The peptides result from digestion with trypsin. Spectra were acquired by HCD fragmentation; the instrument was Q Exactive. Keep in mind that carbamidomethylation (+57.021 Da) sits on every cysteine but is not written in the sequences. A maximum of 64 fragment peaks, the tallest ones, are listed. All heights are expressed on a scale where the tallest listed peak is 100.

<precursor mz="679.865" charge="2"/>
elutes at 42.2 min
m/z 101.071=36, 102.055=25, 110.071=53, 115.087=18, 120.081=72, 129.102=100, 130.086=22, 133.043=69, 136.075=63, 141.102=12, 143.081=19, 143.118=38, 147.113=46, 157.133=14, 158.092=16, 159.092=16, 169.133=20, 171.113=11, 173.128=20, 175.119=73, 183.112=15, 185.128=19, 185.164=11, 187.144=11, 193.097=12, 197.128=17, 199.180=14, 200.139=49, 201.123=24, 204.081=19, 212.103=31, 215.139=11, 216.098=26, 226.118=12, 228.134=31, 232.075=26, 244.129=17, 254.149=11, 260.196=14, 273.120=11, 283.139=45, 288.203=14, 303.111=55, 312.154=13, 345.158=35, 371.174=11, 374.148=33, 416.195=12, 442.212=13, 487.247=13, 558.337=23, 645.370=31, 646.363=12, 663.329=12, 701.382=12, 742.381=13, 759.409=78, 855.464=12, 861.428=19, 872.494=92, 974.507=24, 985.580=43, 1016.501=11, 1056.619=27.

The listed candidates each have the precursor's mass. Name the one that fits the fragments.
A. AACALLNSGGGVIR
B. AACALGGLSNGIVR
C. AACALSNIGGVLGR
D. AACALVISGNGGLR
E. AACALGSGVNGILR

AACALLNSGGGVIR (A).

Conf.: 0.99
Peak annotations: 115.087 is a2, 133.043 is immonium C(cam), 143.081 is b2, 158.092 is y1-NH3, 175.119 is y1, 288.203 is y2, 303.111 is b3, 345.158 is internal CAL, 374.148 is b4, 416.195 is internal ACAL, 558.337 is y6, 645.370 is y7, 742.381 is y8-NH3, 759.409 is y8, 855.464 is y9-NH3, 872.494 is y9, 985.580 is y10, 1056.619 is y11